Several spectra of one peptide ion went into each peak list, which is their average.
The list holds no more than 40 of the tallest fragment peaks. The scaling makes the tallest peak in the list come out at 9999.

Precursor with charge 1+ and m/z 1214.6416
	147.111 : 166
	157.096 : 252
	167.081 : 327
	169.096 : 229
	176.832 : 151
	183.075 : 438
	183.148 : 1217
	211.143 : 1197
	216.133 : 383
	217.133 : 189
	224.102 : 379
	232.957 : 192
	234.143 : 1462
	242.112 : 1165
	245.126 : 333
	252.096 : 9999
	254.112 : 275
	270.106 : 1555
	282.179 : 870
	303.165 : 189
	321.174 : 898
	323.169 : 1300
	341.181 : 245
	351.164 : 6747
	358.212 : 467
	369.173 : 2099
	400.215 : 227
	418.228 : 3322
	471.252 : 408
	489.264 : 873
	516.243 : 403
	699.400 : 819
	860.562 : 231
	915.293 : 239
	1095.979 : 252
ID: G[Formyl]PSVFPLAPSSK 99%
Mods: formylation on G1
Formula: C56H87N13O17
Theoretical neutral mass: 1213.6343 Da
Cleavages seen: 9 of 11
Labelled peaks:
- 147.111: y1
- 183.075: b2
- 216.133: y2-18
- 234.143: y2
- 242.112: a3
- 270.106: b3
- 282.179: PLA internal
- 303.165: y3-18
- 321.174: y3
- 341.181: a4
- 358.212: FPL internal
- 369.173: b4
- 400.215: y4-18
- 418.228: y4
- 489.264: y5
- 516.243: b5
- 699.400: y7

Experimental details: Ion dissociation was performed by HCD.